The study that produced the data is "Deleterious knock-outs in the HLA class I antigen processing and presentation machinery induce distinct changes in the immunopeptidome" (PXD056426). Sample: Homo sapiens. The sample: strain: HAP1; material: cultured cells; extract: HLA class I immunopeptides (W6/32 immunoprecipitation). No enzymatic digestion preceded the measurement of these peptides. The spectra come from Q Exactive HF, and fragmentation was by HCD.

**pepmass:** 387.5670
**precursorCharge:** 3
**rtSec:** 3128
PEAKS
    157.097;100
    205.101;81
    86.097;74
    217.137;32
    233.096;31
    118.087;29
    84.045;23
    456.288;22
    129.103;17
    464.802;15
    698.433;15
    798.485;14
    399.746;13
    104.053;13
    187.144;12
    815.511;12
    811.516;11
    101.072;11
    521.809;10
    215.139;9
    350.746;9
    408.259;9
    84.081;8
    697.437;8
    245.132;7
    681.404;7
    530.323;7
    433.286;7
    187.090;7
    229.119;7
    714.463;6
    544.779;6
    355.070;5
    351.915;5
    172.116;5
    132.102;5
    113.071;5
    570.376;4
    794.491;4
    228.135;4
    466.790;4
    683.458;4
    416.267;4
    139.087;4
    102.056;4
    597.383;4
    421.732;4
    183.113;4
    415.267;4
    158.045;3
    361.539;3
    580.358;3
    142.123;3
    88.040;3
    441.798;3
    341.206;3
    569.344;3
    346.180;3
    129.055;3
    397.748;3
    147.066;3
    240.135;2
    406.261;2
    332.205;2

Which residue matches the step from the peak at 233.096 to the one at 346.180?
The gap is 113.084, which matches leucine or isoleucine (L/I), residue mass 113.084.

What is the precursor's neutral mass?
1159.679 Da, the result of (m/z minus 1.00728) times 3.

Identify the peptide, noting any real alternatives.
TMITKRLAQV (firm, 99%)

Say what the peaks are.
84.045: Imm-Q-NH3, 84.081: Imm-K-NH3, 86.097: Imm-L/I, 101.072: Imm-Q, 104.053: Imm-M, 118.087: y1, 187.144: internal IT-CO, 205.101: a2, 215.139: internal IT, 217.137: internal MI-CO, 228.135: y2-H2O, 229.119: y2-NH3, 233.096: b2, 245.132: internal MI, 346.180: b3, 399.746: y7-NH3 2+, 408.259: y7 2+, 456.288: y8-NH3 2+, 464.802: y8 2+, 521.809: y9-NH3 2+, 530.323: y9 2+, 569.344: y5-NH3, 697.437: y6-NH3, 714.463: y6, 798.485: y7-NH3, 815.511: y7

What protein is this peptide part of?
ER membrane protein complex subunit 1 (EMC1, Q8N766), residues 976 to 985.

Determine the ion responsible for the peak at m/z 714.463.
That's y6 at m/z 714.463, in other words the last 6 residues (KRLAQV), charge 1+.